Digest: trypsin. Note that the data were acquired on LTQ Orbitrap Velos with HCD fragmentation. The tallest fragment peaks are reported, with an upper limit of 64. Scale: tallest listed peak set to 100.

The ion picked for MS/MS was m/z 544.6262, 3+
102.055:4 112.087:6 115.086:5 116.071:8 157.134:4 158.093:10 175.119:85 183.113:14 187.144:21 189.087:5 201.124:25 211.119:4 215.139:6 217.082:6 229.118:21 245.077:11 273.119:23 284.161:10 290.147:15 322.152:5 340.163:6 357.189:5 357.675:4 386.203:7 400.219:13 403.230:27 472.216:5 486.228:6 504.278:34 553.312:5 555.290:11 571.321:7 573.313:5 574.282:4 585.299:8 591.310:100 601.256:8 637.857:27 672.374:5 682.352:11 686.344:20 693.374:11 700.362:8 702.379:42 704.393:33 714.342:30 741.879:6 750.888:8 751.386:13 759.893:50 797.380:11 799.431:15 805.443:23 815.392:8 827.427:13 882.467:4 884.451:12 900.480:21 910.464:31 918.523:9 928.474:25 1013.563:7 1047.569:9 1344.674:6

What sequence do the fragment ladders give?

The 3+ precursor at m/z 544.6262 corresponds to a neutral mass of 1630.857 Da.

The y series is read from the C-terminus and starts from water plus a proton (19.018):
y1 175.119: +156.101 = R
y2 290.147: +115.028 = D
y3 403.230: +113.083 = L/I
y4 504.278: +101.048 = T
y5 591.310: +87.032 = S
y6 704.393: +113.083 = L/I
y7 805.443: +101.050 = T
y8 918.523: +113.080 = L/I
y9 1047.569: +129.046 = E
MH+ minus the last y ion: 584.30 = an unread stretch

b ions read from the N-terminal end; the starting point is a proton (1.007):
b2 229.118: +228.111 = a gap that could be D + L/I, or E + V, or M + P
b(n) 585.299: +356.181 = an unread stretch
b(n) 714.342: +129.043 = E
b(n) 827.427: +113.085 = L/I
b(n) 928.474: +101.047 = T

Partial sequence: {228.111}{356.181}ELTLSTLDR. L = Leu or Ile.

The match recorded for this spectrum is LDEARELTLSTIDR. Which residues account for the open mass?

228.111 Da is LD, whose residues add up to 228.111.
356.181 Da is EAR, whose residues add up to 356.181.
Its calculated mass is 1630.853 Da, and the precursor gives 1630.857.

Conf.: secure
Assignments: y5 at 591.310, y1 at 175.119, y13²⁺ at 759.893, y12²⁺ at 702.379, y4 at 504.278, y6 at 704.393, b8-H2O at 910.464, b6 at 714.342, y3 at 403.230, y11²⁺ at 637.857, b8 at 928.474, a2 at 201.124, y2-NH3 at 273.119, y7 at 805.443, internal LT-CO at 187.144, b2 at 229.118, a8 at 900.480, a6 at 686.344, y2 at 290.147, a7 at 799.431, b7 at 827.427, y13-NH3²⁺ at 751.386, y12-H2O²⁺ at 693.374, internal DE at 245.077, y1-NH3 at 158.093, y9 at 1047.569, y8 at 918.523, y13-H2O²⁺ at 750.888, b5 at 585.299, y3-NH3 at 386.203, internal LT at 215.139, Imm-R-NH3 at 112.087, internal DE-CO at 217.082, internal EARE at 486.228, internal ST at 189.087, internal EAR at 357.189, internal DEAR at 472.216, y5-NH3 at 574.282, Imm-E at 102.055, b6²⁺ at 357.675